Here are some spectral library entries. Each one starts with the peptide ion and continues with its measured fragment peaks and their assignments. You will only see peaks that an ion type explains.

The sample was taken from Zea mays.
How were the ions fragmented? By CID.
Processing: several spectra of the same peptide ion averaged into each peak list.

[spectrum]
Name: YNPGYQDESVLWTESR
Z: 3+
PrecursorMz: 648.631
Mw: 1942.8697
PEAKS
- m/z 1153.516 int 15 assignment b10
- m/z 1136.447 int 18 assignment b10-NH3
- m/z 838.324 int 12 assignment b7
- m/z 821.316 int 7 assignment b7-NH3
- m/z 820.332 int 7 assignment b7-H2O
- m/z 791.409 int 100 assignment y6
- m/z 773.389 int 15 assignment y6-H2O
- m/z 690.277 int 15 assignment internal PGYQDE
- m/z 678.321 int 72 assignment y5
- m/z 666.307 int 7 assignment y11-H2O++
- m/z 660.313 int 15 assignment y5-H2O
- m/z 595.261 int 22 assignment b5
- m/z 561.227 int 39 assignment internal PGYQD
- m/z 492.244 int 52 assignment y4
- m/z 474.233 int 15 assignment y4-H2O
- m/z 446.207 int 30 assignment internal PGYQ
- m/z 391.187 int 18 assignment y3
- m/z 318.146 int 25 assignment internal PGY
- m/z 278.111 int 19 assignment b2
- m/z 262.152 int 15 assignment y2
- m/z 159.095 int 29 assignment W immonium
- m/z 136.077 int 22 assignment Y immonium
How sure: 99%

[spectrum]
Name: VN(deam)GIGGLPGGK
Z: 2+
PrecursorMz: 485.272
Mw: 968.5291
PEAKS
- m/z 870.457 int 100 assignment y10
- m/z 756.441 int 17 assignment y9 iso1
- m/z 755.426 int 27 assignment y9
- m/z 738.408 int 10 assignment y9-NH3
- m/z 699.409 int 10 assignment y8 iso1
- m/z 698.418 int 15 assignment y8
- m/z 586.325 int 25 assignment y7 iso1
- m/z 585.331 int 69 assignment y7
- m/z 528.306 int 28 assignment y6
- m/z 471.281 int 12 assignment y5
- m/z 454.247 int 12 assignment y5-NH3
- m/z 435.727 int 6 assignment y10++
- m/z 358.207 int 35 assignment y4
- m/z 286.137 int 13 assignment internal N(deam)GI
- m/z 261.150 int 11 assignment y3
- m/z 215.096 int 8 assignment b2
How sure: 99%